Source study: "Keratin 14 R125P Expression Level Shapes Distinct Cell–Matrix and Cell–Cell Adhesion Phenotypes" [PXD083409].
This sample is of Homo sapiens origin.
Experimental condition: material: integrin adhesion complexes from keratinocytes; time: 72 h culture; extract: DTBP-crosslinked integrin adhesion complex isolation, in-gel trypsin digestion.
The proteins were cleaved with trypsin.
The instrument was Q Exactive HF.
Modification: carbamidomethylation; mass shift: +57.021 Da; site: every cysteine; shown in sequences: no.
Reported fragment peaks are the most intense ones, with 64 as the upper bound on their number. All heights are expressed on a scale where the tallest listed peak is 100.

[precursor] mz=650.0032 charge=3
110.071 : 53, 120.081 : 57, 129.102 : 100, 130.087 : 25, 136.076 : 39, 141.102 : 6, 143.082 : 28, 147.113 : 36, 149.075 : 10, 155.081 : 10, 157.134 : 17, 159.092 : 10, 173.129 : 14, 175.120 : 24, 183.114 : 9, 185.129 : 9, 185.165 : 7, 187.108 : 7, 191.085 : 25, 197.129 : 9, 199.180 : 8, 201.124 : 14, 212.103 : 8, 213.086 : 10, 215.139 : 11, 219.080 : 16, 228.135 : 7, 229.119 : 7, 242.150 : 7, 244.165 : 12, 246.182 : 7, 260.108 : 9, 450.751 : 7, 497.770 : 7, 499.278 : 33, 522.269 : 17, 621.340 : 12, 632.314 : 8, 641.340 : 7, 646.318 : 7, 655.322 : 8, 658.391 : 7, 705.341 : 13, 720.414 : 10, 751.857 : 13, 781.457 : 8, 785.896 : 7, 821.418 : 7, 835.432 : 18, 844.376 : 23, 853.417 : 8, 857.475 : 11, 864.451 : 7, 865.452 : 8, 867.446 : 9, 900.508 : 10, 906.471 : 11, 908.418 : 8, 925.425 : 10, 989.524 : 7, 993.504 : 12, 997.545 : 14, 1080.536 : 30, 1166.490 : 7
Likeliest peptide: unknown